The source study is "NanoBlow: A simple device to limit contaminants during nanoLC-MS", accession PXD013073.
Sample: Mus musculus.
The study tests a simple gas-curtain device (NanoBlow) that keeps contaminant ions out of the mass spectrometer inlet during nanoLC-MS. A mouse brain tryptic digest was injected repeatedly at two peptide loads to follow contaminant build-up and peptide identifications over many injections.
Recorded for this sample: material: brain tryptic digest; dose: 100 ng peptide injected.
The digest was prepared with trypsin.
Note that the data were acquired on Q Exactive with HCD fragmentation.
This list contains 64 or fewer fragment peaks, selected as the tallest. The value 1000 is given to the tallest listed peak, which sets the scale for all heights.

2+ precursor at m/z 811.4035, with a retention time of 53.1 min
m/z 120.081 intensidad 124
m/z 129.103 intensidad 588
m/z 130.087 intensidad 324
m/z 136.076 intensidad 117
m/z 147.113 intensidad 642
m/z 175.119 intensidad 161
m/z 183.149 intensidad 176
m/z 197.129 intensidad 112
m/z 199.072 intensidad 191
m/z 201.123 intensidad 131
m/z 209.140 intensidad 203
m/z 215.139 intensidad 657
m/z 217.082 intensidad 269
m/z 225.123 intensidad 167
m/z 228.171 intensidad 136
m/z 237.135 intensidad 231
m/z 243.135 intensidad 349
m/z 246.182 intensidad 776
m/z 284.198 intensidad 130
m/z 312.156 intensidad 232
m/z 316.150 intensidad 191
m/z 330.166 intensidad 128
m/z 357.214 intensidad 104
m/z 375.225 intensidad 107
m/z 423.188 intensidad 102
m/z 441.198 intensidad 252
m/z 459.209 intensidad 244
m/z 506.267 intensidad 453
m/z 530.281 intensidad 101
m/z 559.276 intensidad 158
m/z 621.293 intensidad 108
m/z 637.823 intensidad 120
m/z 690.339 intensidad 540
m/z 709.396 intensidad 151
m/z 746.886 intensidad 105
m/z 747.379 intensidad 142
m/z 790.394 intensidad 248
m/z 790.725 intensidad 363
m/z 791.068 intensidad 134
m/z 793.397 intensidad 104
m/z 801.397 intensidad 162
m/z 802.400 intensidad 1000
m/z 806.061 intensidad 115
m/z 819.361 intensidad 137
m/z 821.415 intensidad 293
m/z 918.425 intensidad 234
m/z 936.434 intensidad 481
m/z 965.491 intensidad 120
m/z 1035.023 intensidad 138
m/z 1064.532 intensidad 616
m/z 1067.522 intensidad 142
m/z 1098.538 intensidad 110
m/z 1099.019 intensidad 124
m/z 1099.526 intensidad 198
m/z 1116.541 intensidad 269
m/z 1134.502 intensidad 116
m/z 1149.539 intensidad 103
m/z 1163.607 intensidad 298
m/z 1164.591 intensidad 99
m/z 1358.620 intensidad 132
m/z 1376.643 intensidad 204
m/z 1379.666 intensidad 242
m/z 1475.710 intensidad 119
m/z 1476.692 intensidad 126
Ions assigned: 129.103 is y1-H2O; 130.087 is y1-NH3; 147.113 is y1; 199.072 is internal SE-H2O; 201.123 is internal LS; 215.139 is a2; 217.082 is internal SE; 225.123 is b2-H2O; 228.171 is y2-H2O; 243.135 is b2; 246.182 is y2; 312.156 is b3-H2O; 316.150 is internal SEV; 330.166 is b3; 357.214 is y3-H2O; 375.225 is y3; 441.198 is b4-H2O; 459.209 is b4; 506.267 is y4; 621.293 is y5; 637.823 is y11-H2O++; 690.339 is y12++; 746.886 is y13++; 801.397 is b7; 802.400 is parent-H2O++; 821.415 is y7; 918.425 is y8-H2O; 936.434 is y8; 1064.532 is y9; 1098.538 is b10-H2O; 1099.526 is b10-NH3; 1116.541 is b10; 1163.607 is y10; 1358.620 is b12-H2O; 1376.643 is b12; 1379.666 is y12; 1475.710 is b13
Putative IDs: {"ELSEVKDSLDMEVK": 0.99}
PTMs: none | Mass error: +0.5 ppm | Share of listed intensity explained: 74% | Bond coverage: 12 of 13 | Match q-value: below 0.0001 | Protein: Endophilin-A1 (Sh3gl2, Q62420) | Residues: 123-136 | Species: Mus musculus | Observed mass: 1620.792 Da | Residues whose order the peaks leave open: S8-L9